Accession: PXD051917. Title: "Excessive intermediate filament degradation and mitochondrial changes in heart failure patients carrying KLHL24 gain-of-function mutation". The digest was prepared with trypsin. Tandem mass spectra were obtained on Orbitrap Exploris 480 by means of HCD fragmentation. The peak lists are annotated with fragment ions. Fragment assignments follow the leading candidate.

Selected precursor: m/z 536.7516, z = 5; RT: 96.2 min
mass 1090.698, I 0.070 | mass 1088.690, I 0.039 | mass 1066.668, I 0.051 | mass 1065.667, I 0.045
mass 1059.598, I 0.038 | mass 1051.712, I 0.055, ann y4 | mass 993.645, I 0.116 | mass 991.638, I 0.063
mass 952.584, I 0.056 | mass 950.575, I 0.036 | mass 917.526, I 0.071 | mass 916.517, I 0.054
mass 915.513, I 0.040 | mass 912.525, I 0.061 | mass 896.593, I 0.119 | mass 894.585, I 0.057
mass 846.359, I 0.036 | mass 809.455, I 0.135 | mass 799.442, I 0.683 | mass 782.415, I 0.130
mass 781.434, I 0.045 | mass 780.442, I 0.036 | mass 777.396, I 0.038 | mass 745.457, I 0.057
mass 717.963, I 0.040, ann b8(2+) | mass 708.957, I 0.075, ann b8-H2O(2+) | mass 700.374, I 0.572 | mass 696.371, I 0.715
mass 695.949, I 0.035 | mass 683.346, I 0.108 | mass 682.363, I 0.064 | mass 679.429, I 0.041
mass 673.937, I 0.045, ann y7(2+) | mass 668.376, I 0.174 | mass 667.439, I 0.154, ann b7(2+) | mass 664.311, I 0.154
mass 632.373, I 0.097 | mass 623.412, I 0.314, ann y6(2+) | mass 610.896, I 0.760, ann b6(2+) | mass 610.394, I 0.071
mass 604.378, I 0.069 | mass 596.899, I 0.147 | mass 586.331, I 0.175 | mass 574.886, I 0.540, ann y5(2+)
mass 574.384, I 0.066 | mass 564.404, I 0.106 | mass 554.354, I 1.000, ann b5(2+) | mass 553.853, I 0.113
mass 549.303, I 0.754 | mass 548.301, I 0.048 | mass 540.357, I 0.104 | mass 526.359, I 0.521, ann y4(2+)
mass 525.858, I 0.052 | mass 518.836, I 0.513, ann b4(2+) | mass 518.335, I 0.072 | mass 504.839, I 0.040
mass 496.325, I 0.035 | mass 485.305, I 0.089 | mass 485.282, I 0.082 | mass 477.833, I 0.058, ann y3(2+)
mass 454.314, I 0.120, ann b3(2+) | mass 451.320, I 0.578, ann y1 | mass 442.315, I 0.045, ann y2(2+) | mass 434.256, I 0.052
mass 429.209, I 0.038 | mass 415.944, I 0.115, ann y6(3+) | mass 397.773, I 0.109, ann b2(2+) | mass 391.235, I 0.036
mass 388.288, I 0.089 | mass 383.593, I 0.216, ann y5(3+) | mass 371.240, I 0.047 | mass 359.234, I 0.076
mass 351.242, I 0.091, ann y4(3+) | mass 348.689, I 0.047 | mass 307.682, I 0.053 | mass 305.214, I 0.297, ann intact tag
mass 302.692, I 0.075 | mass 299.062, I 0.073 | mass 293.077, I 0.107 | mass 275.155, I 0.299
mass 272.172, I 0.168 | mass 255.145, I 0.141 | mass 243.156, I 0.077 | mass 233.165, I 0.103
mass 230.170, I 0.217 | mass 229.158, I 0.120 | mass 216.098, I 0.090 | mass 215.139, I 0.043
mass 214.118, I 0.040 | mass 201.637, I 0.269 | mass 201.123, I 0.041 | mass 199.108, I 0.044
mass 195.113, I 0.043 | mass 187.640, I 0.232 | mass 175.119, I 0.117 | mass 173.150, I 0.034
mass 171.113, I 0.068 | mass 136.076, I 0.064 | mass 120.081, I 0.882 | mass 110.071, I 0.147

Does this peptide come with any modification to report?
Yes, the peptide is modified: a TMTpro tag on the N-terminus, a TMTpro tag on K2, a TMTpro tag on K13 and a TMTpro tag on K14.

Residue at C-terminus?
That is lysine (K).

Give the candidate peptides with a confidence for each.
(tmtpro)-GK(tmtpro)LEAIITPPPAK(tmtpro)K(tmtpro) (prob. 99%)
Looks chimeric with: (tmtpro)-PM(ox)FIVNTNVPR (3+, m/z 536.64): y1 175.119, y2 272.172, y3 371.240, y4 485.282, b2 549.303, y5 586.331, b3 696.371, y6 700.374, y7 799.442, b4 809.455, y8 912.525, y9 1059.598